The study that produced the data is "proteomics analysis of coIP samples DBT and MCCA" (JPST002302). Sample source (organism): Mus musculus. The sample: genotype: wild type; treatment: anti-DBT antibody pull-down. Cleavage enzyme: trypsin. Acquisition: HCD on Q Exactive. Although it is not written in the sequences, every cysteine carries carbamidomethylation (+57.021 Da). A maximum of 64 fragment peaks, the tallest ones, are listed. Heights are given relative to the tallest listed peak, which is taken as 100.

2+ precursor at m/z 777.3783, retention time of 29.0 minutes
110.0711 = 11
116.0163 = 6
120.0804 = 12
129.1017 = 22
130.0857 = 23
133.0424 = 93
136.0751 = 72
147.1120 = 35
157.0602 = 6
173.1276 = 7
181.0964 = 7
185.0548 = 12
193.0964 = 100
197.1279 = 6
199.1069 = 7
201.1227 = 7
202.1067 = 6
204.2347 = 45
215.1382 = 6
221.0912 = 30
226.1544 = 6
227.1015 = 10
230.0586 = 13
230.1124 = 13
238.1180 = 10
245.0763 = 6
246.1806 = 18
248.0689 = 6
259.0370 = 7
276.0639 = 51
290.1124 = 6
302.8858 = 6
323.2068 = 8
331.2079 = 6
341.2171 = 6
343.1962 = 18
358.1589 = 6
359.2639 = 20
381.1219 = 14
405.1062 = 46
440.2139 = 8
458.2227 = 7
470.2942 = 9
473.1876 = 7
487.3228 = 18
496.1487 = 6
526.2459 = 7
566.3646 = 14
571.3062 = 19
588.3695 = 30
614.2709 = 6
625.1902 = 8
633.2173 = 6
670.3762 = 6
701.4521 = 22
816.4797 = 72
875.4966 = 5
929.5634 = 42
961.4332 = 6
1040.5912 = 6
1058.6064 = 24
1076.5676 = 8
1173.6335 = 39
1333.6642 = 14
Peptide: GYCDEIDLTQLVK
ID confidence: confident
Could also be: none
Modifications: only the fixed ones; Monoisotopic mass: 1552.7443 Da; Explained intensity: 76%; Backbone bonds with an ion: 11 of 12; Protein's organism: Mus musculus; Order not fixed by the main ion series: G1-Y2
Marked peaks: 147.11 is y1 | 246.18 is y2 | 359.26 is y3 | 487.32 is y4 | 588.37 is y5 | 701.45 is y6 | 816.48 is y7 | 929.56 is y8 | 1058.61 is y9 | 1173.63 is y10 | 1333.66 is y11 | 221.09 is b2 | 381.12 is b3 | 496.15 is b4 | 625.19 is b5 | 129.10 is y1-18 | 130.09 is y1-17 | 470.29 is y4-17 | 1040.59 is y9-18 | 193.10 is a2 | 197.13 is internal-LT-18 | 215.14 is internal-LT | 230.11 is internal-TQ | 245.08 is internal-DE | 248.07 is internal-CD-28 | 276.06 is internal-CD | 341.22 is internal-QLV | 343.20 is internal-LTQ | 358.16 is internal-DEI | 405.11 is internal-CDE | 458.22 is internal-DLTQ | 473.19 is internal-DEID | 133.04 is imm. C(cam) | 136.08 is imm. Y